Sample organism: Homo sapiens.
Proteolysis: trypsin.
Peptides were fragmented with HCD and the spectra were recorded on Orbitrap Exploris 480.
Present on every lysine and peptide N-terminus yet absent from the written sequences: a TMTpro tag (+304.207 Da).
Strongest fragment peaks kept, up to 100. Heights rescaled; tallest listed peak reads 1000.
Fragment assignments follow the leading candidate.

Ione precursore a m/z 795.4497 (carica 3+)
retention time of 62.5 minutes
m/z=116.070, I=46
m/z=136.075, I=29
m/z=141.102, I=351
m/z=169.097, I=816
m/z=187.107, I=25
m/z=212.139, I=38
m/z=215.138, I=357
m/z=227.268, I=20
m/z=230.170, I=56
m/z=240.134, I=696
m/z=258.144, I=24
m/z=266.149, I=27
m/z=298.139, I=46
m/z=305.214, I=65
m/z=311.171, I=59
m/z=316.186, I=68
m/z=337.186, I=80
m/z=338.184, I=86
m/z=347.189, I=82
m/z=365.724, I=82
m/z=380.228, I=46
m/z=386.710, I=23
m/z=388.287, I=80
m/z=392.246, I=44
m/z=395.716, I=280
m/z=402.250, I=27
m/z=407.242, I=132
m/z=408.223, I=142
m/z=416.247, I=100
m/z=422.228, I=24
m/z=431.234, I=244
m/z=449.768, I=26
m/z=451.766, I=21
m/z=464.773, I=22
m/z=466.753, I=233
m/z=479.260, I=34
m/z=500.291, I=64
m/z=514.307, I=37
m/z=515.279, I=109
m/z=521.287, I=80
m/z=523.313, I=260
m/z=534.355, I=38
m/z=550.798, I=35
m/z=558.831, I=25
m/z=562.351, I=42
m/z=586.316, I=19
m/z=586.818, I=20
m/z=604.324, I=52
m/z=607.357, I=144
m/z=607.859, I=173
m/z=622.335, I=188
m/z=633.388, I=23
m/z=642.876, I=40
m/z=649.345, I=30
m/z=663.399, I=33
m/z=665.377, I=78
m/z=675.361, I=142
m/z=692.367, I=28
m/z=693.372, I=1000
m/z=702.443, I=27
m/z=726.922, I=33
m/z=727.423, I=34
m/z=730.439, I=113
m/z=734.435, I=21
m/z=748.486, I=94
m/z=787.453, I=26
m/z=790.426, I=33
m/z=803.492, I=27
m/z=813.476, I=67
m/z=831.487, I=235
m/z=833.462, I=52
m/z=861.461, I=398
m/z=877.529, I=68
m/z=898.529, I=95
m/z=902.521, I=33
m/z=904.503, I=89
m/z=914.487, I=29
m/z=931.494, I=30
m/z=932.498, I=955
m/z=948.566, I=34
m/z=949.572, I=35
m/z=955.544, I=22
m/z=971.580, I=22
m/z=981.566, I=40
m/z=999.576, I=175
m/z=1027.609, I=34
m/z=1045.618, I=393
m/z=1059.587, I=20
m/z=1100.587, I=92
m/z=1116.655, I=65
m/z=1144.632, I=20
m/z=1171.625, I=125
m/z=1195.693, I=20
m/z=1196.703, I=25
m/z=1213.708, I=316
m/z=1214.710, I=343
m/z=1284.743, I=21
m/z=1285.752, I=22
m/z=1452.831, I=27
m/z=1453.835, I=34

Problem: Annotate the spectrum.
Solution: 215.138 is y2 +PV, 316.186 is y3 +T, 748.486 is y4 +K, 877.529 is y5 +E, 948.566 is y6 +A, 1045.618 is y7 +P, 523.313 is y7^2, 1116.655 is y8 +A, 558.831 is y8^2, 1213.708 is y9 +P, 607.357 is y9^2, 1284.743 is y10 +A, 642.876 is y10^2, 1452.831 is y12 +PA, 726.922 is y12^2, 392.246 is b1 +S, 521.287 is b2 +E, 622.335 is b3 +T, 693.372 is b4 +A, 790.426 is b5 +P, 861.461 is b6 +A, 932.498 is b7 +A, 1100.587 is b9 +PA, 1171.625 is b10 +A, 1027.609 is y7-H2O, 514.307 is y7-H2O^2, 1195.693 is y9-H2O, 604.324 is b3-H2O, 675.361 is b4-H2O, 914.487 is b7-H2O, 665.377 is a4, 833.462 is a6, 904.503 is a7, 141.102 is internal AP-CO, 169.097 is internal AP, 240.134 is internal APA, 266.149 is internal PAP, 298.139 is internal PAE, 311.171 is internal APAA, 337.186 is internal PAAP, 408.223 is internal PAAPA, 479.260 is internal PAAPAA, 534.355 is internal KT, 562.351 is internal EK, 633.388 is internal AEK, 663.399 is internal EKT, 730.439 is internal PAEK, 734.435 is internal AEKT, 831.487 is internal PAEKT, 898.529 is internal PAPAEK, 305.214 is tag ion, 607.859 is y9^2 13C, 727.423 is y12^2 13C, 949.572 is y6 13C, 1196.703 is y9-H2O 13C, 1214.710 is y9 13C, 1285.752 is y10 13C, 1453.835 is y12 13C

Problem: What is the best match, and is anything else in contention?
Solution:
#1 SETAPAAPAAPAPAEKTPV (very strong)

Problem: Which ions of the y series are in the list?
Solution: y2, y3, y4, y5, y6, y7, y8, y9, y10 and y12.

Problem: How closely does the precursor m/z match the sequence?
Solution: m/z calculated: 795.4488. Resulting error: +1.2 ppm.

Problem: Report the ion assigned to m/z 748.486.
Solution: Ion: y4. m/z: 748.486. Corresponds to the last 4 residues (KTPV), charge 1+.